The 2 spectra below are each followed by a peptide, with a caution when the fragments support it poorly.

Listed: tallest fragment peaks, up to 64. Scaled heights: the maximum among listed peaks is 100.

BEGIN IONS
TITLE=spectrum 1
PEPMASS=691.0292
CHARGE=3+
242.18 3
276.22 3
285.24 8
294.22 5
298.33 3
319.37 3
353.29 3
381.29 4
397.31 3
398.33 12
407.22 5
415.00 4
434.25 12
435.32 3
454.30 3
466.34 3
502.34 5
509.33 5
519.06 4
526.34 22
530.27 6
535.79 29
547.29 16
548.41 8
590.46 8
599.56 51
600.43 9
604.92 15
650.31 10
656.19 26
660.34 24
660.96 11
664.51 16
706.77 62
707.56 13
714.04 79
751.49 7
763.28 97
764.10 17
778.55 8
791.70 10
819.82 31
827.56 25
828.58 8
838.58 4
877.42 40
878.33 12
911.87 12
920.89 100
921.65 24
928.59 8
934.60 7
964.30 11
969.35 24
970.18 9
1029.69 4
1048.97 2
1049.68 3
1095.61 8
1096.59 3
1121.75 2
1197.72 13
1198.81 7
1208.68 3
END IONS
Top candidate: (cam)-SSSDLITLPATTPPC(cam)PTKK
Confidence: 80%
Peak identities: b4+ = 434.25 | b4+ M+1 = 435.32 | b5+ = 547.29 | b5+ M+1 = 548.41 | y11-H2O++ = 590.46 | y11++ = 599.56 | y12++ = 656.19 | b6+ = 660.34 | y13++ = 706.77 | y14++ = 763.28 | y15++ = 819.82 | y7+ = 827.56 | y7+ M+1 = 828.58 | y16++ = 877.42 | y17++ = 920.89 | y8+ = 928.59 | y18++ = 964.30 | y9+ = 1029.69 | y11+ = 1197.72 | y11+ M+1 = 1198.81

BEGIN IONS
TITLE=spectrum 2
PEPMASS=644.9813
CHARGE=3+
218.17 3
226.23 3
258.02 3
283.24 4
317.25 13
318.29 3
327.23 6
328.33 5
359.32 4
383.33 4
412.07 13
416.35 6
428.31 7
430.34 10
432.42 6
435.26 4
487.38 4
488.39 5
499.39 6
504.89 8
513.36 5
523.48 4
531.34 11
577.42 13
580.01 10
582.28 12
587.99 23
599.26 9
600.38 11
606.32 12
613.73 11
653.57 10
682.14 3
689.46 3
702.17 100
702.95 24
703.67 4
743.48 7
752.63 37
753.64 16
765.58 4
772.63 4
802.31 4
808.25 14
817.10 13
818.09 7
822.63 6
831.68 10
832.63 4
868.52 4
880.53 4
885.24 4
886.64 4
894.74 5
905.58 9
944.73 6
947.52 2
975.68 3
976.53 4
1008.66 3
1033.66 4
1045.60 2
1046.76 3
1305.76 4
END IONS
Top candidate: GDKETPPAEGEGHEAPIAK
Confidence: 99%
Molecular formula: C82H129N23O31
Monoisotopic mass: 1931.9225 Da
Protein's organism: Homo sapiens
Cleavage: one end was not made by the enzyme
Peak identities: y2+ = 218.17 | b3-H2O+ = 283.24 | y7++ = 383.33 | y8++ or b4-H2O+ = 412.07 | y4+ = 428.31 | b4+ = 430.34 | y5+ = 499.39 | y10++ = 504.89 | b5-H2O+ = 513.36 | b5+ = 531.34 | y17+++ = 587.99 | a6+ = 600.38 | y13++ or b13++ = 653.57 | y14++ = 702.17 | y15++ = 752.63 | y7+ = 765.58 | y16-H2O++ = 808.25 | y16++ = 817.10 | y8+ = 822.63 | y10+ = 1008.66

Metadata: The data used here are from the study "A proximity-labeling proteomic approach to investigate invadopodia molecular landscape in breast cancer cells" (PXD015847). The sample material stems from Homo sapiens. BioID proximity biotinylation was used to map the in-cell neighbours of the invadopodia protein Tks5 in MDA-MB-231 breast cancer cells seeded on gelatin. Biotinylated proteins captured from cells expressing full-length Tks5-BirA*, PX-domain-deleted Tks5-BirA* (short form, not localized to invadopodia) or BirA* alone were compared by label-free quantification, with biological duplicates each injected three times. Digest: trypsin. Instrument of acquisition: LTQ Orbitrap Velos. Fragment masses are of low resolution, good to about 0.5 m/z.